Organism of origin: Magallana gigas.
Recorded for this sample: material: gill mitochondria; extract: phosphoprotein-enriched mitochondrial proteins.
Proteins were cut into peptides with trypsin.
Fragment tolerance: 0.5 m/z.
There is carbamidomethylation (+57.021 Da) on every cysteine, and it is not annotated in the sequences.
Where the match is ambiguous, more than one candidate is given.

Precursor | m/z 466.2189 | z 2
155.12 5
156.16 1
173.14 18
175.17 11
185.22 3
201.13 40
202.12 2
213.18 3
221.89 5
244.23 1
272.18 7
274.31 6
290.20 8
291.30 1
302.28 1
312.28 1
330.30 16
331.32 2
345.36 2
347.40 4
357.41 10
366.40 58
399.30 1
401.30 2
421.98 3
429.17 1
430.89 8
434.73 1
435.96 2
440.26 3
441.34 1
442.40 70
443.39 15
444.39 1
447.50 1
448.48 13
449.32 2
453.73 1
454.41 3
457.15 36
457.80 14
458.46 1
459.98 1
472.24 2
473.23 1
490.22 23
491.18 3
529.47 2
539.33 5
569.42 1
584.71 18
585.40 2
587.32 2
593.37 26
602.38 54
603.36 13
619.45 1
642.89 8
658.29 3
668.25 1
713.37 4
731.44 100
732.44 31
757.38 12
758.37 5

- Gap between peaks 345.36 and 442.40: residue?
  That is a gap of 97.04, so it matches proline (P) (residue mass 97.05).

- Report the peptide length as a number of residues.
  It contains 8 residues.

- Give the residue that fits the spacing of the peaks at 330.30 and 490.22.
  The spacing comes out at 159.92. That corresponds to cysteine (C) with carbamidomethylation, residue mass 160.03.

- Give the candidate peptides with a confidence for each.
  AEECPAVR
Probability correct: 99%

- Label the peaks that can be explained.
  173.14 = a2; 175.17 = y1; 201.13 = b2; 221.89 = y4++; 274.31 = y2; 330.30 = b3; 345.36 = y3; 357.41 = y6-H2O++; 366.40 = y6++; 430.89 = y7++; 442.40 = y4; 443.39 = y4 M+1; 457.15 = precursor-H2O++; 490.22 = b4; 491.18 = b4 M+1; 602.38 = y5; 603.36 = y5 M+1; 658.29 = b6; 713.37 = y6-H2O; 731.44 = y6; 732.44 = y6 M+1; 757.38 = b7; 758.37 = b7 M+1